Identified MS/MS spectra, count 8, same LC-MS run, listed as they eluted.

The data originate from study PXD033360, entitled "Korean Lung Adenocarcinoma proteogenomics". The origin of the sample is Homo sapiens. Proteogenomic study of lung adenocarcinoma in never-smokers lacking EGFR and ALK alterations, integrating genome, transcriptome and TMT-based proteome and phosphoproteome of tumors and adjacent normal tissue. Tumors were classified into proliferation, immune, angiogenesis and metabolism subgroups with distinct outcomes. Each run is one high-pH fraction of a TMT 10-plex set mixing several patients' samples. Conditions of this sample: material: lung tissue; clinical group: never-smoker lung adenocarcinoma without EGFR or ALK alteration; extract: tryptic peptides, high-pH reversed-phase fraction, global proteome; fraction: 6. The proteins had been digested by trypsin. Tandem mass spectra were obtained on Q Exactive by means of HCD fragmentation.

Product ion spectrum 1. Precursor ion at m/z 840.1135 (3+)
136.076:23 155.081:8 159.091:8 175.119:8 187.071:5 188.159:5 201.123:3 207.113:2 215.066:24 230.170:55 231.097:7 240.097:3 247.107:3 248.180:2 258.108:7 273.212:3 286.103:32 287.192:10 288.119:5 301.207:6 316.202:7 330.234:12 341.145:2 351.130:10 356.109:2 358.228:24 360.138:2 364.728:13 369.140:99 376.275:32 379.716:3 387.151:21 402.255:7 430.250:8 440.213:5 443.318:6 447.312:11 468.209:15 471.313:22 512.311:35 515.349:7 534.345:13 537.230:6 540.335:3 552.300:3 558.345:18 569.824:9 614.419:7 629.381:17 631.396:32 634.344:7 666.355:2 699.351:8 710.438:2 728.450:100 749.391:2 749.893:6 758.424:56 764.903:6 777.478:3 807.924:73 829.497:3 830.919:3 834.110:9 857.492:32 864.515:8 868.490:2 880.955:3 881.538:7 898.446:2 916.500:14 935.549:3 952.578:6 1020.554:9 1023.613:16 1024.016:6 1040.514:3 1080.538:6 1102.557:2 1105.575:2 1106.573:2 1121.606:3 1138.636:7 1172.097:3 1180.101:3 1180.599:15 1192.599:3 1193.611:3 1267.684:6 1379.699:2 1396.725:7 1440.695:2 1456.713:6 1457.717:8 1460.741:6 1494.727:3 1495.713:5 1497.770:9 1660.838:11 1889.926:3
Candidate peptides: {"[+229.1629]-GAISAEVYTEEDAASYVRK[+229.1629] at M+1": "firm"}
PTMs: a TMT 6/10/11-plex tag on the N-terminus and a TMT 6/10/11-plex tag on K19; Molecular formula: C105[13C]8H179N25[15N]2O37; Calculated mass: 2516.3164 Da; Bond coverage: 15 of 18; Species: Homo sapiens; Stretches of unproven order: S15-R18
Fragment annotation: y1 (376.275); y5 (881.538); y6 (952.578); y7 (1023.613); y7++ (512.311); y8 (1138.636); y8++ (569.824); y9 (1267.684); y9++ (634.344); y10 (1396.725); y11 (1497.770); y11++ (749.391); y12 (1660.838); y12++ (830.919); y16++ (1024.016); b1 (287.192); b2 (358.228); b3 (471.313); b4 (558.345); b5 (629.381); b6 (758.424); b7 (857.492); b8 (1020.554); b9 (1121.606); b11 (1379.699); b12 (1494.727); y2-NH3 (515.349); y3-NH3 (614.419); y4-NH3 (777.478); y5-NH3 (864.515); y6-NH3 (935.549); b4-H2O (540.335); a2 (330.234); a3 (443.318); a7 (829.497); parent-NH3+++ (834.110); internal DAA (258.108); internal SAE (288.119); internal TEE (360.138); internal EDAA (387.151); immonium Y (136.076); cleaved tag (230.170); y11++ iso1 (749.893)

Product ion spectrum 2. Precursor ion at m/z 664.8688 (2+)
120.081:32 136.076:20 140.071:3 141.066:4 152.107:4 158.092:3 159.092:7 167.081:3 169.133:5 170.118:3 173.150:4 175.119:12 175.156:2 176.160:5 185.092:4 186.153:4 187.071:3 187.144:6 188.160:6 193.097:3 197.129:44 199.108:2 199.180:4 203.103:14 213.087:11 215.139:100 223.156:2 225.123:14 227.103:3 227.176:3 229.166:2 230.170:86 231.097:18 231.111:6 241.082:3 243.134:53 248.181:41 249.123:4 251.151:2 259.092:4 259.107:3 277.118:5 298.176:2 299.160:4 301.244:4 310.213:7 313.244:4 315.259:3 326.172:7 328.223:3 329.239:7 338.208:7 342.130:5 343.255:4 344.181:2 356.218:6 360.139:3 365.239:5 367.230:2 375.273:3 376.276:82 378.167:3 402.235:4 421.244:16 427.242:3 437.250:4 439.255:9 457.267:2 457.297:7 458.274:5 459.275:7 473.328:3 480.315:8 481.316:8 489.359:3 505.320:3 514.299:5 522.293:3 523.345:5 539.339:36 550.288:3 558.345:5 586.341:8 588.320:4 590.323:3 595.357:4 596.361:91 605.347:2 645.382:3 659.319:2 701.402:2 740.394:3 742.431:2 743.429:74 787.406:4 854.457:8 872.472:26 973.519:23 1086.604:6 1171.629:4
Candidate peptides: {"ELLTEFGYK[+229.1629]": "firm"}
PTMs: a TMT 6/10/11-plex tag on K9; Molecular formula: C60[13C]4H98N11[15N]O18; Calculated mass: 1327.7227 Da; Bond coverage: 7 of 8; Species: Homo sapiens; Stretches of unproven order: E1-L2
Fragment annotation: y1 (376.276); y2 (539.339); y3 (596.361); y4 (743.429); y5 (872.472); y6 (973.519); y7 (1086.604); b2 (243.134); b3 (356.218); b4 (457.267); y5-H2O (854.457); b2-H2O (225.123); b3-H2O (338.208); b4-H2O (439.255); a2 (215.139); a3 (328.223); internal LL-CO (199.180); internal TE-CO (203.103); internal TE-H2O (213.087); internal LL (227.176); internal TE (231.097); internal EF-CO (249.123); internal EF-H2O (259.107); internal EF (277.118); internal LTE-H2O (326.172); internal LTE (344.181); internal TEF (378.167); immonium F (120.081); immonium Y (136.076); cleaved tag (230.170)

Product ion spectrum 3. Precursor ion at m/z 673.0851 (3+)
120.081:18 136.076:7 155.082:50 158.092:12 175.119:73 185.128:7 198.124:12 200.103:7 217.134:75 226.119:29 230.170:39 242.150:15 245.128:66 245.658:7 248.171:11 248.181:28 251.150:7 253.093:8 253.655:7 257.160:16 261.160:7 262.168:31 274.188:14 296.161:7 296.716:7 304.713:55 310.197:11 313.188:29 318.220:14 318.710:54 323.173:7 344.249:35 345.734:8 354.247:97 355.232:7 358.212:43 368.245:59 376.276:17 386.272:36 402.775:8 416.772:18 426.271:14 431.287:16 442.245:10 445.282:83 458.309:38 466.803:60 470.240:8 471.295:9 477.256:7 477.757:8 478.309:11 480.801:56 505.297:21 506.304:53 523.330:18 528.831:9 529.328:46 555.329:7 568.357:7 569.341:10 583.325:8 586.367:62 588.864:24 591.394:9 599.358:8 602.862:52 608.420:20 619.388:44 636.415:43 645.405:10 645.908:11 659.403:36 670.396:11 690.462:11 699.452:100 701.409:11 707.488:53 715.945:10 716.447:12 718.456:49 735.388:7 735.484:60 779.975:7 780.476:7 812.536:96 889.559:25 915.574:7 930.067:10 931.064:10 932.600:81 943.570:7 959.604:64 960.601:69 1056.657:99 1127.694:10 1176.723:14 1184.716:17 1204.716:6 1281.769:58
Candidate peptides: {"[+229.1629]-RHLVPGAPFLLQALVR at M+1": "firm"}
PTMs: a TMT 6/10/11-plex tag on the N-terminus; Molecular formula: C92[13C]4H159N26[15N]O20; Calculated mass: 2015.2359 Da; Bond coverage: 14 of 15; Stretches of unproven order: A13-L14
Fragment annotation: y1 (175.119); y2 (274.188); y4 (458.309); y5 (586.367); y6 (699.452); y7 (812.536); y8 (959.604); y9 (1056.657); y9++ (528.831); y10 (1127.694); y11 (1184.716); y12 (1281.769); b1 (386.272); b2 (523.330); b2++ (262.168); b3 (636.415); b3++ (318.710); b4 (735.484); b4++ (368.245); b5++ (416.772); b6 (889.559); b6++ (445.282); b7 (960.601); b7++ (480.801); b8++ (529.328); b9 (1204.716); b9++ (602.862); b10++ (659.403); b11++ (715.945); b12++ (779.975); y1-NH3 (158.092); y2-NH3 (257.160); y5-NH3 (569.341); b2-NH3 (506.304); b2-NH3++ (253.655); b3-NH3 (619.388); b3-NH3++ (310.197); b4-NH3 (718.456); b7-NH3 (943.570); a3 (608.420); a4 (707.488); a7 (932.600); a9 (1176.723); internal PG (155.082); internal AL (185.128); internal QA (200.103); internal PF-CO (217.134); internal PGA (226.119); internal LQ (242.150); internal PF (245.128); internal HL (251.150); internal FL (261.160); internal LQA (313.188); internal PGAP (323.173); internal LLQ (355.232); internal PFL (358.212); internal LLQA (426.271); internal PGAPF (470.240); internal PFLL (471.295); internal PGAPFL (583.325); internal PFLLQ (599.358); internal PFLLQA (670.396); immonium F (120.081); cleaved tag (230.170); b11++ iso1 (716.447); b12++ iso1 (780.476)

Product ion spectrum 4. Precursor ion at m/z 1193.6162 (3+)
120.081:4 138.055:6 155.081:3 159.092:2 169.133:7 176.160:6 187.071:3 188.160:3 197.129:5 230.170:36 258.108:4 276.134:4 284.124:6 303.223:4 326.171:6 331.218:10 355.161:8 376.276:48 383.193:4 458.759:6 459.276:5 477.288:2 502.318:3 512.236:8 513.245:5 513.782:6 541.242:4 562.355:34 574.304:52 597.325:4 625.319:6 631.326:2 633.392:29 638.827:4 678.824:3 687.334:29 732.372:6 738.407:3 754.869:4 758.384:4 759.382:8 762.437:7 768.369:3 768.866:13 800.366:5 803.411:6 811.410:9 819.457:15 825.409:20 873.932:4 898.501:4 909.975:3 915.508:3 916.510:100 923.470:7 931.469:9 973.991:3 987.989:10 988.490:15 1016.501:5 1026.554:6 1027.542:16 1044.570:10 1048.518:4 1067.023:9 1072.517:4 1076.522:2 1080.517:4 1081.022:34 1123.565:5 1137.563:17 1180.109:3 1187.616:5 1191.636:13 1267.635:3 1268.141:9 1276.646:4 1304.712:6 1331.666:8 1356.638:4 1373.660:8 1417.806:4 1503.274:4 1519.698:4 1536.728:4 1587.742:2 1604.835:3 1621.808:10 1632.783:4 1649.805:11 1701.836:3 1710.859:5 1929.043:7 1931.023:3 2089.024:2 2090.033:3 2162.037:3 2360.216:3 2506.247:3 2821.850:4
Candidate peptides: {"[+229.1629]-TQDGTAQGNRDYIPVEGELLFQPGEAWK[+229.1629] at M+1": "firm"}
PTMs: a TMT 6/10/11-plex tag on the N-terminus and a TMT 6/10/11-plex tag on K28; Molecular formula: C154[13C]8H247N39[15N]2O50; Calculated mass: 3576.8255 Da; Bond coverage: 25 of 27; Species: Homo sapiens; Stretches of unproven order: N9-D11
Fragment annotation: y1 (376.276); y2 (562.355); y3 (633.392); y4 (762.437); y5 (819.457); y6 (916.510); y6++ (458.759); y7 (1044.570); y8 (1191.636); y9 (1304.712); y10 (1417.806); y15 (1929.043); b1 (331.218); b2 (459.276); b3 (574.304); b4 (631.326); b5 (732.372); b6 (803.411); b7 (931.469); b8 (988.490); b11 (1373.660); b11++ (687.334); b12 (1536.728); b12++ (768.866); b13 (1649.805); b13++ (825.409); b14++ (873.932); b15++ (923.470); b16++ (987.989); b17++ (1016.501); b18++ (1081.022); b19++ (1137.563); b21++ (1267.635); b22++ (1331.666); y6-H2O (898.501); y7-H2O (1026.554); y7-NH3 (1027.542); y7-H2O++ (513.782); b11-NH3 (1356.638); b11-NH3++ (678.824); b12-NH3 (1519.698); b13-NH3 (1632.783); b18-NH3++ (1072.517); a1 (303.223); a13 (1621.808); parent-NH3+++ (1187.616); internal PG (155.081); internal PV-CO (169.133); internal EG (187.071); internal PV (197.129); internal GEA (258.108); internal FQ (276.134); internal PGE (284.124); internal PVE (326.171); internal PGEA (355.161); internal PVEG (383.193); internal PVEGE (512.236); internal PGEAW (541.242); internal PVEGEL (625.319); immonium F (120.081); immonium W (159.092); cleaved tag (230.170); b21++ iso1 (1268.141)

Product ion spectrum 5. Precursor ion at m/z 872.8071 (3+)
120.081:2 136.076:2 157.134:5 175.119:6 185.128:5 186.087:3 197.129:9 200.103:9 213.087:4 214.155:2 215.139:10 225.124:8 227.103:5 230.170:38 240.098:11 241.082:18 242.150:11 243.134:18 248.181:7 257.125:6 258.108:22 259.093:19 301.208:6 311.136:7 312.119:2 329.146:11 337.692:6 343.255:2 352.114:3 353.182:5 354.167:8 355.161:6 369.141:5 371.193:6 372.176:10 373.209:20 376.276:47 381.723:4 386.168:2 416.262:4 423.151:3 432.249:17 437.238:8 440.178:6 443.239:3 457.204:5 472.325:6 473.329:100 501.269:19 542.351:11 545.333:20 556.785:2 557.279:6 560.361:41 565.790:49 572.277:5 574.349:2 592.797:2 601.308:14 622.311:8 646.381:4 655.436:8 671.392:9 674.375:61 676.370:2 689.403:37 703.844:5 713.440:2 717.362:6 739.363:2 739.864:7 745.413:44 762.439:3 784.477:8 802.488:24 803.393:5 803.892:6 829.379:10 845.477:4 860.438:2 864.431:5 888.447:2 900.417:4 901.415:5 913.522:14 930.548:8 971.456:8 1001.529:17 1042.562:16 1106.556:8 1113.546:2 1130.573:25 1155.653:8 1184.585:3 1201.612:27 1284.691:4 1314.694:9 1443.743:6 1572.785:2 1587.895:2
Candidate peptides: {"[+229.1629]-AMLEAQQEALEELQLESPK[+229.1629] at M+1": "firm"}
PTMs: a TMT 6/10/11-plex tag on the N-terminus and a TMT 6/10/11-plex tag on K19; Molecular formula: C108[13C]8H193N25[15N]2O38S; Calculated mass: 2614.3930 Da; Bond coverage: 17 of 18; Species: Homo sapiens; Stretches of unproven order: none
Fragment annotation: y1 (376.276); y2 (473.329); y3 (560.361); y4 (689.403); y5 (802.488); y6 (930.548); b1 (301.208); b2 (432.249); b3 (545.333); b4 (674.375); b5 (745.413); b7 (1001.529); b8 (1130.573); b9 (1201.612); b10 (1314.694); b11 (1443.743); b12 (1572.785); y3-H2O (542.351); y4-H2O (671.392); y5-H2O (784.477); y6-NH3 (913.522); y8-NH3 (1155.653); y9-NH3 (1284.691); b8-NH3 (1113.546); b9-NH3 (1184.585); a4 (646.381); internal AL-CO (157.134); internal AL (185.128); internal AQ (200.103); internal LQ-CO (214.155); internal LE-CO (215.139); internal LE-H2O (225.124); internal QE-H2O (240.098); internal EE-H2O (241.082); internal LQ (242.150); internal LE (243.134); internal QQ (257.125); internal QE (258.108); internal EE (259.093); internal EAQ-H2O (311.136); internal EAQ (329.146); internal ELQ-H2O (353.182); internal LEE-H2O (354.167); internal ELQ (371.193); internal LEE (372.176); internal QQE (386.168); internal EAQQ (457.204); cleaved tag (230.170)

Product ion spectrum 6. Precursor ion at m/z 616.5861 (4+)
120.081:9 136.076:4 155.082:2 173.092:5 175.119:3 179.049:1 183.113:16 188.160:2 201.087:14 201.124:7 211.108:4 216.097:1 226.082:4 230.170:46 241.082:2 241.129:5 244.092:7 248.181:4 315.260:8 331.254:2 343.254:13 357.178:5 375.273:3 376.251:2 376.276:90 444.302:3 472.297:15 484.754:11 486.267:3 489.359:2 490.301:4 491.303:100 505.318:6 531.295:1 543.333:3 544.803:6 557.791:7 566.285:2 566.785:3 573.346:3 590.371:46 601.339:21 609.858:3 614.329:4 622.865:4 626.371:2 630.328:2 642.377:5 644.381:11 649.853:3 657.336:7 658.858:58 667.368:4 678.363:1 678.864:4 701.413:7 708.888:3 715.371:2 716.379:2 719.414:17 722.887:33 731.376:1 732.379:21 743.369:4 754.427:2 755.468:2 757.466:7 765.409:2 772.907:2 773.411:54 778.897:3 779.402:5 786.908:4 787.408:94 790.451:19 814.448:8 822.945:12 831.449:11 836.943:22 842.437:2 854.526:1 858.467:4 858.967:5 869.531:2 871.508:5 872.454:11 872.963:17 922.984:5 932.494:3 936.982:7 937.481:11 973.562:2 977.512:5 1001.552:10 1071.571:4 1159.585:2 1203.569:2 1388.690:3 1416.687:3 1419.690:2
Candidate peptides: {"[+229.1629]-LEEMVTRLDQEVAEVDK[+229.1629] at M+1": "firm"}
PTMs: a TMT 6/10/11-plex tag on the N-terminus and a TMT 6/10/11-plex tag on K17; Molecular formula: C100[13C]8H182N24[15N]2O36S; Calculated mass: 2461.3140 Da; Bond coverage: 15 of 16; Species: Homo sapiens; Stretches of unproven order: L8-D9
Fragment annotation: y1 (376.276); y2 (491.303); y3 (590.371); y4 (719.414); y5 (790.451); b1 (343.254); b2 (472.297); b3 (601.339); b4 (732.379); b5 (831.449); b6 (932.494); b7++ (544.803); b9++ (658.858); b10++ (722.887); b11++ (787.408); b12++ (836.943); b13++ (872.454); b14++ (936.982); y6-H2O (871.508); y10-H2O++ (678.864); y14-NH3++ (922.984); b7-NH3 (1071.571); b9-H2O++ (649.853); b11-NH3++ (778.897); b15-H2O++ (977.512); a1 (315.260); a2 (444.302); a3 (573.346); internal AE-CO (173.092); internal VT-H2O (183.113); internal AE (201.087); internal VT (201.124); internal DQ-CO (216.097); internal DQ (244.092); internal LDQ (357.178); internal TRLD (486.267); cleaved tag (230.170); b11-NH3++ iso1 (779.402); b13++ iso1 (872.963); b14++ iso1 (937.481)

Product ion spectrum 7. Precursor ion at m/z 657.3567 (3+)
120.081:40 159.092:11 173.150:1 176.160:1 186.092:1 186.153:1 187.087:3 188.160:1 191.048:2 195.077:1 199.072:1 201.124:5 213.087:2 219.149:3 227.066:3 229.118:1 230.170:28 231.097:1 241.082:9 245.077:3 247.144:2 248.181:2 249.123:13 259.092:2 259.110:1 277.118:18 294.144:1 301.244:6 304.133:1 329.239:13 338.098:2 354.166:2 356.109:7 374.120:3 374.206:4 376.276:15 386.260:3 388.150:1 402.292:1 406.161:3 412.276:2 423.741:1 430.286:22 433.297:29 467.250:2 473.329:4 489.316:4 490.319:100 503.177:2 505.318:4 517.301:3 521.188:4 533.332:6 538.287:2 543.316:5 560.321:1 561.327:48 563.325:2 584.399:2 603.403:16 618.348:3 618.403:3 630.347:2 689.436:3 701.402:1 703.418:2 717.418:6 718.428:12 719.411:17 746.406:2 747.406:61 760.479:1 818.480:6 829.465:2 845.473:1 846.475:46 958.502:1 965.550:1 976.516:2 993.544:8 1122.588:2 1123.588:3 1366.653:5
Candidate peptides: {"[+229.1629]-VTMWVFEEDIGGK[+229.1629] at M+1": "firm"}
PTMs: a TMT 6/10/11-plex tag on the N-terminus and a TMT 6/10/11-plex tag on K13; Molecular formula: C85[13C]8H143N17[15N]2O25S; Calculated mass: 1968.0432 Da; Bond coverage: 12 of 12; Species: Homo sapiens; Stretches of unproven order: none
Fragment annotation: y1 (376.276); y2 (433.297); y3 (490.319); y4 (603.403); y5 (718.428); y7 (976.516); y8 (1123.588); b1 (329.239); b2 (430.286); b3 (561.327); b4 (747.406); b5 (846.475); b6 (993.544); b7 (1122.588); b9 (1366.653); y5-NH3 (701.402); y6-H2O (829.465); y7-H2O (958.502); b2-H2O (412.276); b3-H2O (543.316); a1 (301.244); a2 (402.292); a3 (533.332); a4 (719.411); a5 (818.480); a6 (965.550); internal DI-CO (201.124); internal VF-CO (219.149); internal ED-H2O (227.066); internal DI (229.118); internal EE-CO (231.097); internal EE-H2O (241.082); internal ED (245.077); internal VF (247.144); internal FE-CO (249.123); internal EE (259.092); internal FE-H2O (259.110); internal FE (277.118); internal EED-H2O (356.109); internal EED (374.120); internal FEE-H2O (388.150); internal FEE (406.161); internal FEED (521.188); immonium F (120.081); immonium W (159.092); cleaved tag (230.170)

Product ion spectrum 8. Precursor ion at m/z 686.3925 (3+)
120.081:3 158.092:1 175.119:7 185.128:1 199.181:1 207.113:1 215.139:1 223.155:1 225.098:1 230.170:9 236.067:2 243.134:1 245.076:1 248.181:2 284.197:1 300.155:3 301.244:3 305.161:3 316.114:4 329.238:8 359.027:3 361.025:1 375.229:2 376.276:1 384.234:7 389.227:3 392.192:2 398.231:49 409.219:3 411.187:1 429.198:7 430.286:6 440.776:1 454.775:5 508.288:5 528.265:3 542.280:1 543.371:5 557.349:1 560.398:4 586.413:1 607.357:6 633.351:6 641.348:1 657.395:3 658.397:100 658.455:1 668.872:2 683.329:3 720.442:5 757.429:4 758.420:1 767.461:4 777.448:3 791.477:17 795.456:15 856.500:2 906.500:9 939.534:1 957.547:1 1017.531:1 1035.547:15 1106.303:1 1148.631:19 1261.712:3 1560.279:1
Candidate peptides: {"[+229.1629]-VTLDHIIEDALVVSFR at M+1": "firm"}
PTMs: a TMT 6/10/11-plex tag on the N-terminus; Molecular formula: C91[13C]4H155N22[15N]O27; Calculated mass: 2055.1567 Da; Bond coverage: 14 of 15; Species: Homo sapiens; Stretches of unproven order: S14-F15
Fragment annotation: y1 (175.119); y3 (409.219); y4 (508.288); y5 (607.357); y6 (720.442); y7 (791.477); y8 (906.500); y9 (1035.547); y10 (1148.631); y11 (1261.712); b1 (329.238); b2 (430.286); b3 (543.371); b4 (658.397); b5 (795.456); b5++ (398.231); b6++ (454.775); b9++ (633.351); b10++ (668.872); y1-NH3 (158.092); y2-NH3 (305.161); y3-NH3 (392.192); y9-H2O (1017.531); b5-H2O (777.448); b5-H2O++ (389.227); a1 (301.244); a5 (767.461); internal AL (185.128); internal TL (215.139); internal IE (243.134); internal ED (245.076); internal ALV (284.197); internal DAL (300.155); internal EDA (316.114); internal IEDA (429.198); immonium F (120.081); cleaved tag (230.170)